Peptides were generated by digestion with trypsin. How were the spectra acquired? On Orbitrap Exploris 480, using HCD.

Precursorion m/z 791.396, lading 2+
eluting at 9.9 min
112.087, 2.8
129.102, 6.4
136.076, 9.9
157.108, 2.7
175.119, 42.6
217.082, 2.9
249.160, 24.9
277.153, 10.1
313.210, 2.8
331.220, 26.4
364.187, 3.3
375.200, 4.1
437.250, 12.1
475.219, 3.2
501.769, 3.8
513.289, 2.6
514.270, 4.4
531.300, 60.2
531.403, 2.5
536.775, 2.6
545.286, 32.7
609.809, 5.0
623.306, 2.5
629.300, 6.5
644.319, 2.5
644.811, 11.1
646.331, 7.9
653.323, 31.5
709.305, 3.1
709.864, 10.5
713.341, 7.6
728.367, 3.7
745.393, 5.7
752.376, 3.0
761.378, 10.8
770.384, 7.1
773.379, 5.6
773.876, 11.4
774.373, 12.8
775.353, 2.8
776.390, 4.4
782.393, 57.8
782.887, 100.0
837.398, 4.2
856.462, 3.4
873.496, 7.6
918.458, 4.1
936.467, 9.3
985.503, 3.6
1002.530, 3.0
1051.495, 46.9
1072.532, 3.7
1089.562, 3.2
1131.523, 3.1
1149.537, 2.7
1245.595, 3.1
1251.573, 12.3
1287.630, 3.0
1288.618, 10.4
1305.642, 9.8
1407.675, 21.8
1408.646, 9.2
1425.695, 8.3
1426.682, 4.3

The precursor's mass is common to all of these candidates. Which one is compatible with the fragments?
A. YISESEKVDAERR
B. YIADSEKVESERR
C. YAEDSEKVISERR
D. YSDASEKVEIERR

YISESEKVDAERR (A). Per candidate, the matched b and y ions number 23 for A, 8 for B, 5 for C and 5 for D.

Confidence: 99%
Labelled peaks: 112.087 is imm. R-NH3, 136.076 is imm. Y, 157.108 is y1-H2O, 175.119 is y1, 217.082 is SE internal, 249.160 is a2, 277.153 is b2, 313.210 is y2-H2O, 331.220 is y2, 364.187 is b3, 437.250 is y7++, 475.219 is b4-H2O, 501.769 is y8++, 513.289 is y4-H2O, 514.270 is y4-NH3, 531.300 is y4, 536.775 is y9-NH3++, 545.286 is y9++, 609.809 is y10++, 629.300 is y5-NH3, 644.319 is y11-H2O++, 644.811 is y11-NH3++, 646.331 is y5, 653.323 is y11++, 709.305 is b6, 709.864 is y12++, 728.367 is y6-NH3, 745.393 is y6, 782.393 is precursor-H2O++, 782.887 is precursor-NH3++, 837.398 is b7, 856.462 is y7-NH3, 873.496 is y7, 918.458 is b8-H2O, 936.467 is b8, 985.503 is y8-NH3, 1002.530 is y8, 1051.495 is b9, 1072.532 is y9-NH3, 1089.562 is y9, 1251.573 is b11, 1287.630 is y11-H2O, 1288.618 is y11-NH3, 1305.642 is y11, 1407.675 is b12